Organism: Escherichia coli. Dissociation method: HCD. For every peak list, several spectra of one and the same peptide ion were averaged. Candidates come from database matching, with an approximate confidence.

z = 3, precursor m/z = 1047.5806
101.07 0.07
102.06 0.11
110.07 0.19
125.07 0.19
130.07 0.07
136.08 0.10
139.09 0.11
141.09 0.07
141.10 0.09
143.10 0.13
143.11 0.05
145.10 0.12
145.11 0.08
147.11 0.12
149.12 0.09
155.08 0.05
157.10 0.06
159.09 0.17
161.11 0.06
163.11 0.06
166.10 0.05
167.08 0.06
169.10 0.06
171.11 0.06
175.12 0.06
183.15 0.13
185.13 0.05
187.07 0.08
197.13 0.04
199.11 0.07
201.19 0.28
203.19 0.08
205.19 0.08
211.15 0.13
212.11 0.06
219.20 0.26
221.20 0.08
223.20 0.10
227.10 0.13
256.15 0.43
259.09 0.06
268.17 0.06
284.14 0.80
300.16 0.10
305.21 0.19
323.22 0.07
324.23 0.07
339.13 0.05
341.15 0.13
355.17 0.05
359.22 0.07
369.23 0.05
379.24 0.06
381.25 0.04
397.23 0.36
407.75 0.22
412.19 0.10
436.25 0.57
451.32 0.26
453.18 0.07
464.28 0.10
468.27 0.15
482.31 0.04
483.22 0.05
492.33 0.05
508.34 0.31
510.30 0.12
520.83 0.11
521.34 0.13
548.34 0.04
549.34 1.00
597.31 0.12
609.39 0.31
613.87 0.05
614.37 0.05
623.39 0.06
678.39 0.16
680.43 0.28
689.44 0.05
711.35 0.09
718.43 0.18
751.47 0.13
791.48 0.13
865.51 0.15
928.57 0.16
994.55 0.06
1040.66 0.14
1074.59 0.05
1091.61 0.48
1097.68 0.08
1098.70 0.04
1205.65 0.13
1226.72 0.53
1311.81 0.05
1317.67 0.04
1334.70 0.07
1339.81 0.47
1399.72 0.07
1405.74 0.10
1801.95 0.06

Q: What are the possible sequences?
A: (itraq8)-MIPAPLLGEIPWLAENPENAATGK(itraq8)
Confidence: 0.99

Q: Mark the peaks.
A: 549.34 (b2+), 436.25 (b1+), 1226.72 (b9+), 1091.61 (y8+), 1339.81 (b10+), 397.23 (IPW internal), 508.34 (y2+), 609.39 (y3+), 680.43 (y4+), 451.32 (y1+), 305.21 (whole tag), 159.09 (imm W), 865.51 (y6+), 468.27 (PWLA internal), 1040.66 (b7+), 341.15 (ENP internal), 751.47 (y5+), 521.34 (a2+), 1205.65 (y9+), 510.30 (PLLGE internal), 597.31 (PWLAE internal), 102.06 (imm E), 1405.74 (y11+), 412.19 (AENP internal), 300.16 (LGE internal), 711.35 (PWLAEN internal), 1097.68 (b8+), 1334.70 (y10+), 324.23 (PLL internal), 623.39 (PLLGEI internal), 1801.95 (y14+), 379.24 (IPAP internal), 994.55 (y7+), 1074.59 (y8-NH3+), 1311.81 (a10+), 492.33 (PAPLL internal), 483.22 (PENAA internal), 1098.70 (b8+ M+1), 381.25 (PLLG internal), 1317.67 (y10-NH3+)

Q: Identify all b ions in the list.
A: b1, b2, b7, b8, b9 and b10.

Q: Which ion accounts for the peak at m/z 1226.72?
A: m/z 1226.72 is identified as b9+, representing the first 9 residues (MIPAPLLGE), charge 1+.

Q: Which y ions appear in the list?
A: y1, y2, y3, y4, y5, y6, y7, y8, y9, y10, y11 and y14.

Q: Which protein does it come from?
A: ATP-dependent dethiobiotin synthetase BioD 1 (bioD1, P13000), residues 195 to 218.